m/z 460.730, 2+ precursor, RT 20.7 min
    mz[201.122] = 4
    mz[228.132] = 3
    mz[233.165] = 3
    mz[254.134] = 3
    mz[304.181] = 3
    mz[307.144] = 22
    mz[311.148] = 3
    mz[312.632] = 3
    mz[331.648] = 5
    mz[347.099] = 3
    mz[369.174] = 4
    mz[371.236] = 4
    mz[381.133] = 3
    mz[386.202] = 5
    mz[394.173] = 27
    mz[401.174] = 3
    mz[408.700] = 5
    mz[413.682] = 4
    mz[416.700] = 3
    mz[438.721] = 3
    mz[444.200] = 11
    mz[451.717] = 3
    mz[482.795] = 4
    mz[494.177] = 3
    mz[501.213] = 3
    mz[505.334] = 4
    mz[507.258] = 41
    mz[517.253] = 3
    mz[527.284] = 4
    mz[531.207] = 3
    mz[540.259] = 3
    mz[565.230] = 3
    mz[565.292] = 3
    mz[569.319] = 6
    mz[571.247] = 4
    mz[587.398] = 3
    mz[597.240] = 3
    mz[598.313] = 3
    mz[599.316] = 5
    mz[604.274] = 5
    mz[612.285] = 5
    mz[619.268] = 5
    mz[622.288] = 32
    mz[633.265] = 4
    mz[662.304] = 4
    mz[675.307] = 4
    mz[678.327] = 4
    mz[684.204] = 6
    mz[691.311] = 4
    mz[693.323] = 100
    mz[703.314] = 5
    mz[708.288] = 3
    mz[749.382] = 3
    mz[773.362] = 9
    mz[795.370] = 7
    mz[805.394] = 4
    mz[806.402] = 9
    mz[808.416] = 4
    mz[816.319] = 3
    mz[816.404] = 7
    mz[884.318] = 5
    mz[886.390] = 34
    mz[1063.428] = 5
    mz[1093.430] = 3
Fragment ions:
307.144	y2
394.173	y3
507.258	y4
254.134	y4(2+)
622.288	y5
693.323	y6
806.402	y7
228.132	b2
527.284	b5
604.274	y5-H2O
675.307	y6-H2O
451.717	precursor-H2O(2+)
201.122	internal LS
Proposed peptide: NLADLSC[Carbamidomethyl]K [very strong]
PTMs: carbamidomethylation on C7
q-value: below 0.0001
Observed mass: 919.445 Da

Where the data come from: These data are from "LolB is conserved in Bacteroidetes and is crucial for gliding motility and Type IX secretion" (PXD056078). The biological source of the sample is Flavobacterium johnsoniae. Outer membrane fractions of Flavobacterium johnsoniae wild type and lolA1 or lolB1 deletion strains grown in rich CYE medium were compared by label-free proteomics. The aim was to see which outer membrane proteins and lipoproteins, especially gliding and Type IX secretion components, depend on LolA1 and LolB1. Cleavage enzyme: trypsin. Acquired on timsTOF Pro.